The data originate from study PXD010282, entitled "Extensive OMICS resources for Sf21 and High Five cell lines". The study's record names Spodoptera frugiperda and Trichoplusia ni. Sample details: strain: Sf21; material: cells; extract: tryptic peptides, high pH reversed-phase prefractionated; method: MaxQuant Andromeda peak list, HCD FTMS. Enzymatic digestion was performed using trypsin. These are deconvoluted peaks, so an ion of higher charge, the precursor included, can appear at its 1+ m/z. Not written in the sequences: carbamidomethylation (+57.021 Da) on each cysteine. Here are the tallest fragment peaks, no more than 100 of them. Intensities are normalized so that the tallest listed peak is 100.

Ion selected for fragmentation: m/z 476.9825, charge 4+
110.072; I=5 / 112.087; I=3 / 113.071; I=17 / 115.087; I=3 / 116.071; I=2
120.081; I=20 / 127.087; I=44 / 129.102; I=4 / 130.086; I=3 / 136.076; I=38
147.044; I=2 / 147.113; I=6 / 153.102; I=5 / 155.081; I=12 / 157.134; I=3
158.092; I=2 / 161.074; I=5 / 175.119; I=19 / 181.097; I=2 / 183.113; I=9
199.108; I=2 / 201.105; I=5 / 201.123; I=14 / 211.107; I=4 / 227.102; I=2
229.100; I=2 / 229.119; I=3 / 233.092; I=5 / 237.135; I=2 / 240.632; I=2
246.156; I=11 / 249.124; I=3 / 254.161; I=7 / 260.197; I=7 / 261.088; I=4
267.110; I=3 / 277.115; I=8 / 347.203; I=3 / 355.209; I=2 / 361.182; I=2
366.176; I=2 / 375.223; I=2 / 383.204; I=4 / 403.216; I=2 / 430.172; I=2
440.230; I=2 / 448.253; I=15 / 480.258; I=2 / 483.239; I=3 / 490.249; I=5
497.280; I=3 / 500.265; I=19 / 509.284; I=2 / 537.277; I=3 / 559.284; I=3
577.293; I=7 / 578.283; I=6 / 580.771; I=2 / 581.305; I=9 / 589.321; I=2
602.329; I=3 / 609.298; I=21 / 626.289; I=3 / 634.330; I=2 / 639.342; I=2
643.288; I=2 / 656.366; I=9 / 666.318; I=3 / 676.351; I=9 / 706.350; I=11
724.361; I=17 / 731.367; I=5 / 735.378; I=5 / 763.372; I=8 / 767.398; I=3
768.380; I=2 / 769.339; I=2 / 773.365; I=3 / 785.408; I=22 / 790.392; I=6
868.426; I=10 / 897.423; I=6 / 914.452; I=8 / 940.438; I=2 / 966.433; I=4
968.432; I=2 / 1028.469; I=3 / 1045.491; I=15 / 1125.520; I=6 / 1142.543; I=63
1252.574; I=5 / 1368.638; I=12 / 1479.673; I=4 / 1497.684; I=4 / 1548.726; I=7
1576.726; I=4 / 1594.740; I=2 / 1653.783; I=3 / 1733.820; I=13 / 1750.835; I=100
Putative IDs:
1. GPPREPEPMEERPPMR (0.99)
Mods: none
Precursor error: -1.3 ppm
Cleavages seen: 13 of 15
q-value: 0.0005
Precursor neutral mass: 1903.901 Da
Order not fixed by the main ion series: G1-P2, P14-M15
What each peak is:
- y1, 175.12
- y3, 403.22
- y4, 500.27
- y5, 656.37
- y6, 785.41
- y7, 914.45
- y8, 1045.49
- y9, 1142.54
- y11, 1368.64
- y12, 1497.68
- y13, 1653.78
- y14, 1750.84
- b2, 155.08
- b5, 537.28
- b6, 634.33
- b7, 763.37
- y1-NH3, 158.09
- y4-NH3, 483.24
- y5-NH3, 639.34
- y6-H2O, 767.40
- y6-NH3, 768.38
- y7-NH3, 897.42
- y8-NH3, 1028.47
- y9-NH3, 1125.52
- y12-H2O, 1479.67
- y14-NH3, 1733.82
- a2, 127.09
- a5, 509.28
- a7, 735.38
- EP-CO internal, 199.11
- PM-CO internal, 201.11
- EP internal, 227.10
- PM internal, 229.10
- PR internal, 254.16
- PRE internal, 383.20
- PPRE internal, 480.26
- PREPE internal, 609.30
- PMEER internal, 643.29
- PPREPE internal, 706.35
- immonium R-NH3, 112.09